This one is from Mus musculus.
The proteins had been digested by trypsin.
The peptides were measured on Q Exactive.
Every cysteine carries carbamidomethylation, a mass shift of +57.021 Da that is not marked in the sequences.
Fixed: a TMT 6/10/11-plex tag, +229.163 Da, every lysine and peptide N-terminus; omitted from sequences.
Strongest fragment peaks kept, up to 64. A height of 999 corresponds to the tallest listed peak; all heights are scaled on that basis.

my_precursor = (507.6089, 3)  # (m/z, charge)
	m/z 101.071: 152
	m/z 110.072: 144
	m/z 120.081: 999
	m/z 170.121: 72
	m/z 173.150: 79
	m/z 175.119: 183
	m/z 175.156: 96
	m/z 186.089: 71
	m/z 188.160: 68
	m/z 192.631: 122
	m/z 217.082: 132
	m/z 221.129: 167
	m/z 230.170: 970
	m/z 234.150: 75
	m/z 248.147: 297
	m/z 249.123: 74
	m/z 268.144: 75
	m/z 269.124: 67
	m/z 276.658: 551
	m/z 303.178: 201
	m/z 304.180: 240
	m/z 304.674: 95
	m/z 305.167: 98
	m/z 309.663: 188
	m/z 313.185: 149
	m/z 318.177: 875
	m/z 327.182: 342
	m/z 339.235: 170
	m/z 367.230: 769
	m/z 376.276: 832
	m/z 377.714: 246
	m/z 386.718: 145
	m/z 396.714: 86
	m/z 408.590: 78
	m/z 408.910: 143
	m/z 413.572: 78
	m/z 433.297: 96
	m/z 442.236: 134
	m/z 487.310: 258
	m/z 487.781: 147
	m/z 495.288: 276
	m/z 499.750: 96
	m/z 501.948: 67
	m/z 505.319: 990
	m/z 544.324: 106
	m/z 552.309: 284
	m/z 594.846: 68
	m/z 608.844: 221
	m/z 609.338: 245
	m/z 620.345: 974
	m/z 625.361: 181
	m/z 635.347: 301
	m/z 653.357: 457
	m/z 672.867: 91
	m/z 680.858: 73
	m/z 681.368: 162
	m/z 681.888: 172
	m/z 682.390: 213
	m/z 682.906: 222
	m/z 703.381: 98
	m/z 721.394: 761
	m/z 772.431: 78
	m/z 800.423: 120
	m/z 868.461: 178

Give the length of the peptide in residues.
A total of 9 residues.

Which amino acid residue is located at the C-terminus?
Lysine, symbol K.

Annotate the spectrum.
Q immonium 101.071
H immonium 110.072
F immonium 120.081
internal QG 186.089
internal TD 217.082
internal TF-28 221.129
whole tag 230.170
b2^2+ 248.147
internal TF 249.123
b3-17^2+ 268.144
b3^2+ 276.658
b4-18^2+ 318.177
b4^2+ 327.182
a1 339.235
b1 367.230
y1 376.276
b6-18^2+ 442.236
y2-18 487.310
b2 495.288
b7-18^2+ 499.750
y2 505.319
b3 552.309
y3 620.345
a4 625.361
b4-18 635.347
b4 653.357
y4-18 703.381
y4 721.394
a5 772.431
b5 800.423
y5 868.461

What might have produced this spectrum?
HQGTFTDEK (prob. 99%)